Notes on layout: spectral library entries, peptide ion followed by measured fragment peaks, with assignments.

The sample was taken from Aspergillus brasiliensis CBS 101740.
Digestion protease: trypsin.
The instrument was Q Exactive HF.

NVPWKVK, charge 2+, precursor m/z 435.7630
1) {66.160, 42}
2) {70.066, 188} imm. P
3) {72.081, 270} imm. V
4) {72.808, 39}
5) {74.060, 54}
6) {84.081, 122} imm. K-NH3
7) {86.097, 219}
8) {87.056, 45} a(1)
9) {93.502, 55}
10) {96.102, 57}
11) {98.984, 456}
12) {101.071, 135}
13) {104.053, 116}
14) {107.743, 73}
15) {108.110, 50}
16) {120.081, 104}
17) {121.632, 52}
18) {125.070, 43}
19) {129.102, 192} y(1)-H2O
20) {130.087, 60} y(1)-NH3
21) {136.076, 76}
22) {139.182, 50}
23) {141.102, 130}
24) {169.096, 114}
25) {175.089, 71}
26) {175.119, 239}
27) {181.393, 45}
28) {186.123, 999} a(2)
29) {187.143, 213}
30) {202.107, 76}
31) {210.949, 116}
32) {211.734, 49}
33) {214.092, 42}
34) {214.119, 148} b(2)
35) {256.142, 45}
36) {284.139, 209}
37) {302.617, 111}
38) {329.208, 216} y(5)++
39) {341.896, 57}
40) {348.866, 44}
41) {374.275, 86} y(3)
42) {412.233, 89} int(PWK)
43) {425.261, 70}
44) {511.302, 132} int(VPWK)
45) {538.342, 66}
46) {560.353, 51} y(4)
47) {657.406, 269} y(5)
48) {667.407, 70}
49) {738.438, 55}
Probability: 0.85